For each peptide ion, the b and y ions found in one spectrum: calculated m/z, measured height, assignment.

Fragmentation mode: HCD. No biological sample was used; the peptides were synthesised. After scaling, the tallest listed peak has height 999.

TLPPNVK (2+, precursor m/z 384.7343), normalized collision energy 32
147.113; 40 "y1" | 215.139; 120 "b2"
246.181; 50 "y2" | 277.668; 270 "y5^2+"
360.224; 70 "y3" | 457.277; 480 "y4"
554.330; 999 "y5"

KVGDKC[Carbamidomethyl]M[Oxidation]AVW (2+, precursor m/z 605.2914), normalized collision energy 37
205.097; 999 "y1" | 228.171; 250 "b2"
285.192; 62 "b3" | 304.166; 343 "y2"
344.676; 62 "b6^2+" | 400.219; 437 "b4"
418.194; 94 "b7^2+" | 453.712; 375 "b8^2+"
503.246; 62 "b9^2+" | 528.314; 219 "b5"
688.345; 125 "b6" | 835.380; 94 "b7"
906.417; 250 "b8" | 982.412; 125 "y8"
1005.486; 125 "b9" | 1081.480; 62 "y9"

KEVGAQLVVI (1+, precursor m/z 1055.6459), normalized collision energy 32
258.145; 90 "b2" | 357.213; 400 "b3"
414.235; 40 "b4" | 485.272; 270 "b5"
613.330; 380 "b6" | 726.414; 749 "b7"
825.483; 999 "b8" | 924.551; 460 "b9"

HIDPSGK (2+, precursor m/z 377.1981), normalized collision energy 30
147.113; 380 "y1" | 204.134; 280 "y2"
251.150; 420 "b2" | 291.166; 210 "y3"
366.177; 559 "b3" | 388.219; 999 "y4"
503.246; 130 "y5" | 550.262; 40 "b5"
607.283; 40 "b6" | 616.330; 150 "y6"

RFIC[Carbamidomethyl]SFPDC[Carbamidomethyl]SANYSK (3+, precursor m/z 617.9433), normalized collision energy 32
147.113; 180 "y1" | 199.108; 30 "y3^2+"
234.145; 150 "y2" | 289.149; 40 "b4^2+"
304.177; 50 "b2" | 332.665; 20 "b5^2+"
397.208; 100 "y3" | 415.179; 20 "y7^2+"
417.261; 170 "b3" | 511.251; 140 "y4"
521.219; 759 "y9^2+" | 577.292; 220 "b4"
582.288; 150 "y5" | 594.753; 40 "y10^2+"
664.324; 999 "b5" | 669.320; 240 "y6"
811.392; 819 "b6" | 829.351; 330 "y7"
944.378; 340 "y8" | 1041.431; 859 "y9"

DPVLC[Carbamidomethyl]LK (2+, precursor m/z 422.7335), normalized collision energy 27
147.113; 210 "y1" | 213.087; 300 "b2"
260.197; 180 "y2" | 312.155; 210 "b3"
316.694; 30 "y5^2+" | 365.220; 999 "y6^2+"
420.228; 430 "y3" | 425.239; 50 "b4"
533.312; 829 "y4" | 585.270; 40 "b5"
632.380; 829 "y5" | 698.354; 20 "b6"
729.433; 80 "y6"

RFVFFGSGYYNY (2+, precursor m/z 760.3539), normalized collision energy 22
182.081; 230 "y1" | 296.124; 599 "y2"
403.245; 290 "b3" | 459.187; 150 "y3"
531.264; 180 "b9^2+" | 550.314; 270 "b4"
612.795; 280 "b10^2+" | 669.817; 270 "b11^2+"
697.382; 280 "b5" | 823.326; 190 "y7"
841.436; 210 "b7" | 898.457; 250 "b8"
970.394; 250 "y8" | 1061.520; 999 "b9"
1224.584; 849 "b10"

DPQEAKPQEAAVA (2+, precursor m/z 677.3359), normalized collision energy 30
189.123; 430 "y2" | 213.087; 120 "b2"
260.160; 30 "y3" | 341.146; 120 "b3"
447.719; 10 "b8^2+" | 470.188; 330 "b4"
512.241; 300 "b9^2+" | 541.225; 440 "b5"
547.759; 999 "b10^2+" | 583.278; 899 "b11^2+"
588.299; 10 "y6" | 619.822; 30 "y12^2+"
632.812; 70 "b12^2+" | 669.320; 120 "b6"
685.352; 90 "y7" | 766.373; 20 "b7"
813.446; 50 "y8" | 884.484; 90 "y9"
894.432; 50 "b8" | 1013.526; 70 "y10"
1023.474; 60 "b9" | 1094.511; 120 "b10"
1141.585; 30 "y11" | 1165.548; 659 "b11"

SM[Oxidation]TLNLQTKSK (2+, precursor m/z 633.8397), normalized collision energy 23
147.113; 182 "y1" | 234.145; 409 "y2"
235.075; 772 "b2" | 336.122; 409 "b3"
362.240; 182 "y3" | 449.206; 182 "b4"
463.287; 272 "y4" | 516.806; 318 "y9^2+"
563.249; 91 "b5" | 590.324; 227 "y10^2+"
591.346; 318 "y5" | 676.333; 227 "b6"
704.430; 363 "y6" | 804.392; 45 "b7"
818.473; 818 "y7" | 931.557; 363 "y8"
1032.605; 999 "y9" | 1120.567; 182 "b10"

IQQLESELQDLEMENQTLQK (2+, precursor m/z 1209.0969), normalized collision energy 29
242.150; 807 "b2" | 370.208; 768 "b3"
388.255; 115 "y3" | 483.293; 115 "b4"
489.303; 423 "y4" | 612.335; 423 "b5"
731.405; 461 "y6" | 828.410; 461 "b7"
860.447; 461 "y7" | 941.494; 154 "b8"
991.488; 922 "y8" | 1120.530; 999 "y9"
1233.614; 538 "y10" | 1348.641; 922 "y11"
1476.700; 653 "y12" | 1589.784; 653 "y13"
1805.859; 500 "y15" | 1934.901; 384 "y16"

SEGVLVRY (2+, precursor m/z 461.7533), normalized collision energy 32
217.082; 320 "b2" | 274.103; 230 "b3"
338.182; 80 "y2" | 373.172; 20 "b4"
437.251; 180 "y3" | 550.335; 509 "y4"
649.403; 90 "y5" | 706.425; 999 "y6"
835.467; 30 "y7"

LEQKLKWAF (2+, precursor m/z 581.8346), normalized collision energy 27
166.086; 350 "y1" | 237.123; 360 "y2"
243.134; 669 "b2" | 371.193; 220 "b3"
423.203; 140 "y3" | 460.771; 450 "y7^2+"
463.777; 240 "b7^2+" | 499.287; 999 "b4"
525.293; 310 "y8^2+" | 551.298; 250 "y4"
612.372; 290 "b5" | 664.382; 290 "y5"
740.466; 200 "b6" | 792.477; 370 "y6"
920.535; 440 "y7" | 926.546; 250 "b7"
997.583; 150 "b8" | 1049.578; 110 "y8"

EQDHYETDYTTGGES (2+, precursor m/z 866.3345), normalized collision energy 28
106.050; 100 "y1" | 235.092; 290 "y2"
292.114; 140 "y3" | 349.135; 420 "y4"
450.183; 649 "y5" | 510.194; 250 "b4"
551.231; 350 "y6" | 591.223; 250 "b9^2+"
641.747; 240 "b10^2+" | 673.258; 350 "b5"
714.294; 120 "y7" | 720.781; 60 "b12^2+"
749.292; 150 "b13^2+" | 802.300; 450 "b6"
903.348; 260 "b7" | 1018.375; 959 "b8"
1181.438; 999 "b9" | 1282.486; 490 "b10"
1383.534; 290 "b11" | 1440.555; 180 "b12"
1497.576; 190 "b13"

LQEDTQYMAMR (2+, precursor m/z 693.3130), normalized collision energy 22
175.119; 60 "y1" | 242.150; 649 "b2"
306.159; 70 "y2" | 371.193; 130 "b3"
377.197; 140 "y3" | 486.219; 60 "b4"
508.237; 120 "y4" | 572.742; 10 "y9^2+"
587.267; 40 "b5" | 636.771; 190 "y10^2+"
671.300; 180 "y5" | 715.326; 40 "b6"
799.359; 110 "y6" | 878.389; 40 "b7"
900.407; 140 "y7" | 1009.430; 30 "b8"
1015.434; 240 "y8" | 1080.467; 20 "b9"
1144.476; 999 "y9" | 1211.507; 10 "b10"
1272.535; 20 "y10"